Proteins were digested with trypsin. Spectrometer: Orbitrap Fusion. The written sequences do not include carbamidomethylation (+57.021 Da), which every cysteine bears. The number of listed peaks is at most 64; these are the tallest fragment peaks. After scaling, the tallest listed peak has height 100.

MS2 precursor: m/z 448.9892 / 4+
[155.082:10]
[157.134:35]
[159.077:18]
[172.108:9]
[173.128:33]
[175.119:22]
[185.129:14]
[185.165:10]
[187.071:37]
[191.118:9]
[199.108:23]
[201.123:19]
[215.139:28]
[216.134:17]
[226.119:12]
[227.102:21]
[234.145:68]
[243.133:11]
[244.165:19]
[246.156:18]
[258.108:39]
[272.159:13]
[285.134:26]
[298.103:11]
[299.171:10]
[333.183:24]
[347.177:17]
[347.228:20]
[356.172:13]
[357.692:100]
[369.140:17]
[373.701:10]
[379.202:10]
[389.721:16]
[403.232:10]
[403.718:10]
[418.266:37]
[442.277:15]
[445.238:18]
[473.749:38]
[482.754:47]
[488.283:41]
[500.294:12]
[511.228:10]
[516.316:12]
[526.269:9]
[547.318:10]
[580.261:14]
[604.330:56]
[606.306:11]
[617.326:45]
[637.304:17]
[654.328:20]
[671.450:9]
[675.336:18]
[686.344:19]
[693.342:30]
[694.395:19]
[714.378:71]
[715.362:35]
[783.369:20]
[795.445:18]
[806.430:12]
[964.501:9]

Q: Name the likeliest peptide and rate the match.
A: FAHHSLLTGPQGEALSK
Estimated probability: 0.99

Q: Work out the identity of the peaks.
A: 155.08: int GP | 157.13: int AL-CO | 159.08: int TG | 185.13: int AL | 187.07: int GE | 191.12: a2 | 201.12: y4-NH3++ | 215.14: int LT | 216.13: y2-H2O | 226.12: int PQ | 234.15: y2 | 258.11: int GEA | 272.16: int LTG | 347.18: b6++ | 347.23: y3 | 356.17: b3 | 357.69: y7-H2O++ | 403.72: b7++ | 418.27: y4 | 445.24: b8-H2O++ | 473.75: b9-H2O++ | 482.75: b9++ | 580.26: b5 | 604.33: y6 | 675.34: b6-H2O | 693.34: b6 | 714.38: y7-H2O | 715.36: y7-NH3 | 806.43: b7 | 964.50: b9

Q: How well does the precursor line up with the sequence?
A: Since the calculated m/z is 448.9890, the error works out to +0.5 ppm.

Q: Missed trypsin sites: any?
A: It has none.

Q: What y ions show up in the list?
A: y2, y3, y4 and y6.